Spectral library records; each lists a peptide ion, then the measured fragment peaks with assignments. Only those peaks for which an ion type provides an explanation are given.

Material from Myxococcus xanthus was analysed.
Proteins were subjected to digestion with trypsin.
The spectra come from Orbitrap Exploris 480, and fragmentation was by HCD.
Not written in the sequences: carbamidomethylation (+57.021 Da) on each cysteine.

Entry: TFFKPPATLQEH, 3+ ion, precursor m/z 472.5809
266.150[49] "internal PPA"
267.109[82] "y2-H2O"
285.118[91] "y2"
359.700[54] "b6++"
395.167[57] "y3-H2O"
396.147[104] "y3-NH3"
398.203[77] "y7++"
413.177[83] "y3"
437.723[118] "y8-H2O++"
446.729[999] "y8++"
510.779[79] "y9++"
524.288[38] "b4"
526.258[87] "y4"
608.340[47] "internal PPATLQ"
627.311[141] "y5"
698.345[80] "y6"
777.394[52] "y7-H2O"
795.397[237] "y7"
874.444[104] "y8-H2O"
892.452[725] "y8"
Confidence: confident

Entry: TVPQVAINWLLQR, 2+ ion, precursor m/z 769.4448
303.176[80] "y2"
325.187[395] "internal VPQ"
396.224[272] "internal PQVA"
416.263[106] "y3"
509.308[103] "internal PQVAI"
660.875[183] "y11-NH3++"
669.388[999] "y11++"
715.425[141] "y5"
829.468[372] "y6"
942.550[329] "y7"
1013.588[647] "y8"
1112.656[617] "y9"
1240.720[104] "y10"
1337.766[299] "y11"
Confidence: confident

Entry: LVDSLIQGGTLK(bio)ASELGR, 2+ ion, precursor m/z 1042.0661
296.198[41] "internal SLI-H2O"
298.139[88] "internal DSL-H2O"
314.208[37] "internal SLI"
316.152[103] "internal DSL"
328.188[95] "b3"
345.226[127] "y3"
397.207[118] "b4-H2O"
412.257[243] "internal LIQG"
415.217[184] "b4"
429.236[211] "internal DSLI"
474.268[90] "y4"
500.311[153] "a5"
510.293[223] "b5-H2O"
528.304[360] "b5"
561.300[267] "y5"
623.374[65] "b6-H2O"
632.338[390] "y6"
641.389[139] "b6"
712.872[50] "y12-H2O++"
713.373[67] "y12-NH3++"
721.874[47] "y12++"
778.424[47] "y13++"
826.447[47] "y14-NH3++"
966.516[41] "b10-H2O"
986.507[230] "y7"
1099.588[133] "y8"
1200.651[106] "y9"
1257.664[255] "y10"
1296.688[50] "y11-H2O"
1314.686[999] "y11"
1424.736[95] "y12-H2O"
1425.718[218] "y12-NH3"
1442.745[981] "y12"
1451.803[37] "b12"
1555.825[397] "y13"
1668.912[48] "y14"
1870.990[41] "y16"
Confidence: fairly confident